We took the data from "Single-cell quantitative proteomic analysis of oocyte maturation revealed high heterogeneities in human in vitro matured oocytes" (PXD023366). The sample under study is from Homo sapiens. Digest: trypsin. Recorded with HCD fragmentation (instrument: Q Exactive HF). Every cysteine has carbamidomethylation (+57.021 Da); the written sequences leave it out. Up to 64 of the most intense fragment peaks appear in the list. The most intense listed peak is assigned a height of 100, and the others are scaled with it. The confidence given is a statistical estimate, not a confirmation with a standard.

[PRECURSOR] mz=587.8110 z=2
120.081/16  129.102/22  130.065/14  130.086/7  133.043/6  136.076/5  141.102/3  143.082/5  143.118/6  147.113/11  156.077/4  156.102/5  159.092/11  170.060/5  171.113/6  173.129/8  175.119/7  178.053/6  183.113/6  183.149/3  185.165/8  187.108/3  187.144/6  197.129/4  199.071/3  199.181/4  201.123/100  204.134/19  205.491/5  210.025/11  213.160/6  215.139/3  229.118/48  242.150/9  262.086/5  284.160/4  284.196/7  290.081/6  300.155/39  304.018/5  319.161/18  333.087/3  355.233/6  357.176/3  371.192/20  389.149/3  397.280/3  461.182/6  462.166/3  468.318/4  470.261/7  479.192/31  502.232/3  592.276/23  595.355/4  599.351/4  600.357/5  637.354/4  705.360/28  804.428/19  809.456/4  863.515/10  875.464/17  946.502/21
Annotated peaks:
- 147.113: y(1) +K
- 204.134: y(2) +G
- 319.161: y(3) +N[Deamidated]
- 479.192: y(4) +C
- 592.276: y(5) +I
- 705.360: y(6) +L
- 804.428: y(7) +V
- 875.464: y(8) +A
- 946.502: y(9) +A
- 229.118: b(2) +DI
- 300.155: b(3) +A
- 371.192: b(4) +A
- 470.261: b(5) +V
- 129.102: y(1)-H2O
- 130.086: y(1)-NH3
- 187.108: y(2)-NH3
- 461.182: y(4)-H2O
- 462.166: y(4)-NH3
- 201.123: a(2)
- 143.082: int AA
- 143.118: int AV-CO
- 171.113: int AV
- 185.165: int VL-CO
- 213.160: int VL
- 242.150: int AAV
- 284.196: int AVL
- 333.087: int CN[Deamidated]G
- 355.233: int IAAV
- 389.149: int ICN[Deamidated]
- 397.280: int AVLI
- 502.232: int LICN[Deamidated]
- 133.043: imm(C(cam))
Candidate: DIAAVLICN[Deamidated]GK
Assignment confidence: high, 99%
PTMs: deamidation on N9
Molecular formula: C50H87N13O17S
Mass error: +0.9 ppm
Matched intensity: 73%
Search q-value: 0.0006
Taxon: Homo sapiens
Neutral mass: 1173.607 Da